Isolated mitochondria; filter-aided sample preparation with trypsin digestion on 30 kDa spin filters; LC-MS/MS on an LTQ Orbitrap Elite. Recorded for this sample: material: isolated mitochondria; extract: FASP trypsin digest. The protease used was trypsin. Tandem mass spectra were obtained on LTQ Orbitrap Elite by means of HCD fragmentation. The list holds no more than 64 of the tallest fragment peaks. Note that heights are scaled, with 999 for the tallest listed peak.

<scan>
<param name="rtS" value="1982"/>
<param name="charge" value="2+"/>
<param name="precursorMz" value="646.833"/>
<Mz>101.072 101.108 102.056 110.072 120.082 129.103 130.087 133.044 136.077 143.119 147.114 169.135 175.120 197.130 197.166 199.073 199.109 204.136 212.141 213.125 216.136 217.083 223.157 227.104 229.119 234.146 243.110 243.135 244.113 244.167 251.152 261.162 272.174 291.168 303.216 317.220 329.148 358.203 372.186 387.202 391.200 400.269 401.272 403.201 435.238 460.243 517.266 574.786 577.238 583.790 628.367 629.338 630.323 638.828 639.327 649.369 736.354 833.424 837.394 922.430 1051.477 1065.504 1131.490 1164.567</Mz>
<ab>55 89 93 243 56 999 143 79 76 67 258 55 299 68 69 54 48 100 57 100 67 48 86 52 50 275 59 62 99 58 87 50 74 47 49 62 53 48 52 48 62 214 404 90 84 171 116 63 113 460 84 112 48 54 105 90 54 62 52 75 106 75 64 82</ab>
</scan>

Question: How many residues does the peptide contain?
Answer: 11 residues.

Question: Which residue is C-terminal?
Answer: It is lysine (K).

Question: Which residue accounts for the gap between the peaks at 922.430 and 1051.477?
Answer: Gap 129.047: glutamate (E), residue mass 129.043.

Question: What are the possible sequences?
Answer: KLEFNSNPESK (near certain)

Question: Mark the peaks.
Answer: 101.108 a1, 102.056 E immonium, 120.082 F immonium, 129.103 y1-H2O, 130.087 y1-NH3, 147.114 y1, 216.136 y2-H2O, 234.146 y2, 460.243 y4, 833.424 b7, 922.430 y8, 1051.477 y9, 1164.567 y10

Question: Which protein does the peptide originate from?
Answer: Brl1/Brr6 domain-containing protein (CAALFM_C306520CA, A0A1D8PKQ4), residues 290 to 300.

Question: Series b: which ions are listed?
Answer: b7.